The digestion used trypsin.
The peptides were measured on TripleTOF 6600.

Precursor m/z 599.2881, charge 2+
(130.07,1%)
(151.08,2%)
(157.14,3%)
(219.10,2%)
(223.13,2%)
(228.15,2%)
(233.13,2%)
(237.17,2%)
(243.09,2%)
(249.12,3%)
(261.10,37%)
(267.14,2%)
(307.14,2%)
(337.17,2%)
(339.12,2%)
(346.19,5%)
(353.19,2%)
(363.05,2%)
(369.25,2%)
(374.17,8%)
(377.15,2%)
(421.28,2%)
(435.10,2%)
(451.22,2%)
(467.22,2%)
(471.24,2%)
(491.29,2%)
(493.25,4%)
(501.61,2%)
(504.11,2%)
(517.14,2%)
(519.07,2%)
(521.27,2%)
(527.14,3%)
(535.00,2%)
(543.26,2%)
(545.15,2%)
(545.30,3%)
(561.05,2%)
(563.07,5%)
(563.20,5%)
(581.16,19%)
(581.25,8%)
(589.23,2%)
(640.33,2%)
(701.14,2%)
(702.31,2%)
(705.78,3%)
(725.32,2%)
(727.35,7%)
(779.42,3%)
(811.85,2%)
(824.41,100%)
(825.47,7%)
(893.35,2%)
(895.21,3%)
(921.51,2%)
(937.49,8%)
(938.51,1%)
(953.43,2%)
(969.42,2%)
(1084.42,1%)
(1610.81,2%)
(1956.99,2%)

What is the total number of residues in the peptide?
A total of 10 residues.

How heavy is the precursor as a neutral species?
With 1.00728 as the proton mass, (m/z − 1.00728) × 2 = 1196.562 Da.

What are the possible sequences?
* [Acetyl]-AM[Oxidation]IPSFFGNR - 0.95

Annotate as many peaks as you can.
261.10 b2
374.17 b3
493.25 y4
640.33 y5
727.35 y6
824.41 y7
937.49 y8

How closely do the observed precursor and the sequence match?
The m/z calculates to 599.2897, so the error is -2.7 ppm.

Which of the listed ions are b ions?
b2 and b3.

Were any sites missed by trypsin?
No, none.

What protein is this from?
17.3 kDa class I heat shock protein (LOC107961497, A0A1U8PRY2), residues 2 to 11 (other genes whose proteins hold it: 3).